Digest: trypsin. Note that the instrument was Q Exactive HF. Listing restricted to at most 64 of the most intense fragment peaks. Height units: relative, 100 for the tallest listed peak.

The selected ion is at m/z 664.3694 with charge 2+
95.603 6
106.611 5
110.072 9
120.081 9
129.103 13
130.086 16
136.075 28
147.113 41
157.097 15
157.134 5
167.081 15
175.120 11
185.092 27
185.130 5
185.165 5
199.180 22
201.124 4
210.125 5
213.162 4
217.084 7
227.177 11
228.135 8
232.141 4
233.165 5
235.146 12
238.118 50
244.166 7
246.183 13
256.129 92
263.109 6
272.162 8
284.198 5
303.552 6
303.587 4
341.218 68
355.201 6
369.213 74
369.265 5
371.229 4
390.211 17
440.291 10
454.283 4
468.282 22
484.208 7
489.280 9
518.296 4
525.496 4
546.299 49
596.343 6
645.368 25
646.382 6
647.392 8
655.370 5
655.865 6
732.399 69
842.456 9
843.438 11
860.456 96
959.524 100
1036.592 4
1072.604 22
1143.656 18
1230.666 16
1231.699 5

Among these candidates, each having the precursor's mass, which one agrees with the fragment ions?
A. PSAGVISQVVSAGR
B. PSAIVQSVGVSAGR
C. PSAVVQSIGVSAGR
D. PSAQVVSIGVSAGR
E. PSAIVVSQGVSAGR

B, sequence PSAIVQSVGVSAGR.

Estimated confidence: high, 99%
Interpreted peaks: 175.120 is y1 | 232.141 is y2 | 390.211 is y4 | 489.280 is y5 | 546.299 is y6 | 645.368 is y7 | 732.399 is y8 | 860.456 is y9 | 959.524 is y10 | 1072.604 is y11 | 1143.656 is y12 | 1230.666 is y13 | 185.092 is b2 | 256.129 is b3 | 369.213 is b4 | 468.282 is b5 | 596.343 is b6 | 842.456 is y9-H2O | 843.438 is y9-NH3 | 167.081 is b2-H2O | 238.118 is b3-H2O | 157.097 is a2 | 228.135 is a3 | 341.218 is a4 | 655.370 is p-H2O(2+) | 655.865 is p-NH3(2+) | 157.134 is internal AI-CO | 185.130 is internal AI | 272.162 is internal SAI | 284.198 is internal AIV | 371.229 is internal SAIV